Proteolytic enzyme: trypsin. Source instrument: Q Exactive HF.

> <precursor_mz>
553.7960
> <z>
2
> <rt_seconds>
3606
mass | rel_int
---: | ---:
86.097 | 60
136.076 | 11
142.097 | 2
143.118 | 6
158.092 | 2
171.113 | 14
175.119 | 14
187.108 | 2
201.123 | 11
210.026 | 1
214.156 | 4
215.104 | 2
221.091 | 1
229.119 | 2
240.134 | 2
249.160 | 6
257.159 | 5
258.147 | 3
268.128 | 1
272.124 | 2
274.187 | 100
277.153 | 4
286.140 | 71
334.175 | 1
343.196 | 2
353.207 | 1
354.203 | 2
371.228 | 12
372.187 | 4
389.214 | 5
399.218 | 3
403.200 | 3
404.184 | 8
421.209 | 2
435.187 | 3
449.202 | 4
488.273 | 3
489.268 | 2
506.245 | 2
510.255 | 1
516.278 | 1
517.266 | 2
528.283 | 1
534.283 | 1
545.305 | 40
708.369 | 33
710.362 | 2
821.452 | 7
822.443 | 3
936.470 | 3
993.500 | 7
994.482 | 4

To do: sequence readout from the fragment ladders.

Neutral mass 1105.577 Da (precursor m/z 553.7960, 2+).

Beginning at water plus a proton (19.018), read the y ions from the C-terminus:
y1 175.119: +156.101 = R
y2 274.187: +99.068 = V
y3 389.214: +115.027 = D
y? 545.305: +156.091 = a gap, perhaps R, or G + V
y? 708.369: +163.064 = Y
y? 821.452: +113.083 = L/I
y? 936.470: +115.018 = D
y? 993.500: +57.030 = G
Last y -> MH+ (whole peptide): 113.08 = L/I

b series (read from the N-terminus; start 1.007, a proton):
b2 171.113: +170.106 = a gap, perhaps A + V, or G + L/I
b3 286.140: +115.027 = D

Together the steps give LGDLY[156.091]DVR, with each open stretch written as its mass. L = Leu or Ile.

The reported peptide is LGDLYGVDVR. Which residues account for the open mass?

156.091: GV, 156.090 by calculation
Total: 1105.577 Da calculated, 1105.577 Da from the precursor.

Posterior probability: 0.99
Peak labels: {"imm L/I": 86.097, "imm Y": 136.076, "a2": 143.118, "y1-NH3": 158.092, "b2": 171.113, "y1": 175.119, "VD-CO internal": 187.108, "DL-CO internal": 201.123, "VD internal": 215.104, "YG internal": 221.091, "DL internal": 229.119, "LY-CO internal": 249.160, "y2-NH3": 257.159, "a3": 258.147, "b3-H2O": 268.128, "GVD internal": 272.124, "y2": 274.187, "LY internal": 277.153, "b3": 286.140, "LYG internal": 334.175, "y3-NH3": 372.187, "y3": 389.214, "YGVD internal": 435.187, "GDLY internal": 449.202, "y5": 545.305, "y6": 708.369, "y7": 821.452, "y8": 936.470, "y9": 993.500}